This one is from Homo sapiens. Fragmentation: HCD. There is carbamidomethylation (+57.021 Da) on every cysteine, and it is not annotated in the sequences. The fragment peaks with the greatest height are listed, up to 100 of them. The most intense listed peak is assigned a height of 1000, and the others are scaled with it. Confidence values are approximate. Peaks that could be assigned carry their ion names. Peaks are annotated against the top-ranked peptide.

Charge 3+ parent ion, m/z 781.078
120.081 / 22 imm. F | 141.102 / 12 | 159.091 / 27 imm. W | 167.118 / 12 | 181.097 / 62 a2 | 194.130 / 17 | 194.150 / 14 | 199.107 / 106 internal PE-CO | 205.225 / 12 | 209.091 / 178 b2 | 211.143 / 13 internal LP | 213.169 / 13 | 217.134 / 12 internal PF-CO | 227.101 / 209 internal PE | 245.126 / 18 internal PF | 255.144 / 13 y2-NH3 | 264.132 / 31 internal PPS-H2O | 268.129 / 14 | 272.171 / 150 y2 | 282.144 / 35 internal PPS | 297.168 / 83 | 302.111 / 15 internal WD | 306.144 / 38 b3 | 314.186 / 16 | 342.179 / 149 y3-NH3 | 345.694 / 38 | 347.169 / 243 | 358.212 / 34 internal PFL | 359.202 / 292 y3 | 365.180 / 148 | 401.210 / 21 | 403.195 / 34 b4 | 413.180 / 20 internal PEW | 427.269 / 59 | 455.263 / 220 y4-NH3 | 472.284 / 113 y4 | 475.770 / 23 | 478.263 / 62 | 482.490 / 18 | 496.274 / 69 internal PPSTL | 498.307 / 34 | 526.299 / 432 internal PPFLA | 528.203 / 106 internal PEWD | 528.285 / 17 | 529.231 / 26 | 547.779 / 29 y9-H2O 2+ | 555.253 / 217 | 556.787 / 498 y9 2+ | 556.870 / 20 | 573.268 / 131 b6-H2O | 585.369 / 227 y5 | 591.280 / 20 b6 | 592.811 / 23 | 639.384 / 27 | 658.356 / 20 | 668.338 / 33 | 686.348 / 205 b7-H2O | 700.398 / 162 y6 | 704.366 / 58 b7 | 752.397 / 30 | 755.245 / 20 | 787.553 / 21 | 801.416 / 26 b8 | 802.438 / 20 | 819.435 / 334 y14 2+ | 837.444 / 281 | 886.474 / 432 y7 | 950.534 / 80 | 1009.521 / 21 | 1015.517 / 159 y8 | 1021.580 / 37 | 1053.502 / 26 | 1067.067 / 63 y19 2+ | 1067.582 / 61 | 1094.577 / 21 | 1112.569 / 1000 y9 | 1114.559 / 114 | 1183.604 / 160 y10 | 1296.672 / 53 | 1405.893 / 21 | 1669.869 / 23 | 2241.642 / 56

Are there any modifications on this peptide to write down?
Affirmative: cyclisation to pyroglutamate on the N-terminus.

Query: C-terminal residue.
Arginine, i.e. R.

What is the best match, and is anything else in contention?
1. (pyro)-QPPPSTLPPFLAPEWDLLSPR, probability 99%